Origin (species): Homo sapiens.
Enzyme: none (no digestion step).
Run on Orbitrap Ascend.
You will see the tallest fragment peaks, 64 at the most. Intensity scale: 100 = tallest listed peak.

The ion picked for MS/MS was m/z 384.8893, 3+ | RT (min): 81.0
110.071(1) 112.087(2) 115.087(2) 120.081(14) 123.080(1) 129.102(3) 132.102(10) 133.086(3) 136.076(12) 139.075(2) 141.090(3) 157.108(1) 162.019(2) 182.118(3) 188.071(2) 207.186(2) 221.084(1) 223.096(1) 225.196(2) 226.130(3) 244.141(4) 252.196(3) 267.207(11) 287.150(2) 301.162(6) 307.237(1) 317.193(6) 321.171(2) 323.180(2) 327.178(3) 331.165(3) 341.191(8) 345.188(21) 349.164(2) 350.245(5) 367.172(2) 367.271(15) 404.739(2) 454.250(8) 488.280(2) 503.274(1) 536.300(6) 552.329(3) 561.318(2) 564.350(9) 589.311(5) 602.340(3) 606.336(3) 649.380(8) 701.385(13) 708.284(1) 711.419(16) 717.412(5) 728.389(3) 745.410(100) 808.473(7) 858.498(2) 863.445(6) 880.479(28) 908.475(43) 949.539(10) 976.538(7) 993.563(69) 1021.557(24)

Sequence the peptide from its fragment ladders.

The precursor has m/z 384.8893 and charge 3+, which gives a neutral mass of 1151.646 Da.

The y series is read from the C-terminus and starts from water plus a proton (19.018):
y1 132.102: +113.084 = L/I
y 564.350: +432.248 = an unresolved gap
y 711.419: +147.069 = F
y 808.473: +97.054 = P
Spacing between the final y ion and MH+: 344.18 = an unresolved gap

The b series goes from the N-terminus, and its starting value is a proton (1.007):
b2 244.141: +243.134 = a gap that could be D + K, or R + S
b3 345.188: +101.047 = T
b5 589.311: +244.123 = a gap that could be F + P, or L/I + M
b6 745.410: +156.099 = R
b7 908.475: +163.065 = Y
b8 1021.557: +113.082 = L/I
Remaining mass between the last b ion and MH+ - H2O: 113.09 = L/I

Sequence with mass gaps: [gap 243.134]TPFRYLL. Each L may be isoleucine.

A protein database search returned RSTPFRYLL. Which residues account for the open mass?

243.134: RS, 243.133 by calculation
Peptide mass: 1151.645 Da (calculated).

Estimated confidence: 99%
Assignments: imm. R-NH3 at 112.087, imm. F at 120.081, y1 at 132.102, imm. Y at 136.076, b2-H2O at 226.130, b2 at 244.141, a3 at 317.193, b3-H2O at 327.178, b3 at 345.188, y6^2+ at 404.739, a5 at 561.318, y4 at 564.350, b5 at 589.311, y5 at 711.419, a6 at 717.412, b6-NH3 at 728.389, b6 at 745.410, y6 at 808.473, a7 at 880.479, b7 at 908.475, a8 at 993.563, b8 at 1021.557